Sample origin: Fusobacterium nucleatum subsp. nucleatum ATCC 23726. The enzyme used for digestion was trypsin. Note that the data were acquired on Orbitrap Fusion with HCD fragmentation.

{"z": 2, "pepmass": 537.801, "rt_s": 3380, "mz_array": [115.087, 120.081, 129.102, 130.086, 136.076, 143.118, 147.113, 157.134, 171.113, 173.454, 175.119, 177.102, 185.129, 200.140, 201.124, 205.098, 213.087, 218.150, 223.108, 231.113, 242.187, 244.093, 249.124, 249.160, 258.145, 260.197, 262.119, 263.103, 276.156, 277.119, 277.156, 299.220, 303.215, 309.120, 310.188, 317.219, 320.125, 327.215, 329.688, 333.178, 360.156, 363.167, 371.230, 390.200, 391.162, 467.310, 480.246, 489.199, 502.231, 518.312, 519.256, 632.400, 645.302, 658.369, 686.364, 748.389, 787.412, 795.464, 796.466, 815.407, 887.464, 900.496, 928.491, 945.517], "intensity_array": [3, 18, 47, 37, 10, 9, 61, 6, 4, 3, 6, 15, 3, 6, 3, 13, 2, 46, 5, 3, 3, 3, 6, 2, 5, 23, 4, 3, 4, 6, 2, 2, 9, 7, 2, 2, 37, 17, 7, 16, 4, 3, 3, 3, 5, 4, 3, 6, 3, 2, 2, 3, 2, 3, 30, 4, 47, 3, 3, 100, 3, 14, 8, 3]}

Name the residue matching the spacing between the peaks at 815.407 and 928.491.
gap=113.084; residue=leucine or isoleucine (L/I); residue mass=113.084

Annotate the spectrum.
mz,ion
120.08,F immonium
129.10,y1-H2O
130.09,y1-NH3
143.12,a2
147.11,y1
171.11,b2
213.09,internal PD
242.19,y2-H2O
249.12,internal FE-CO
260.20,y2
263.10,internal DF
277.12,internal FE
299.22,a3
310.19,b3-NH3
327.22,b3
360.16,internal PDF
371.23,y3-H2O
390.20,internal FEI
489.20,internal PDFE
658.37,a6
686.36,b6
748.39,y6
787.41,a7
815.41,b7
887.46,y7-NH3
900.50,a8
928.49,b8

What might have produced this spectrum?
* AVRPDFEIK: 98%

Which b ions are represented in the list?
b2, b3, b6, b7 and b8.

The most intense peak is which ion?
Assignment for m/z 815.407: b7, i.e. the first 7 residues (AVRPDFE), charge 1+.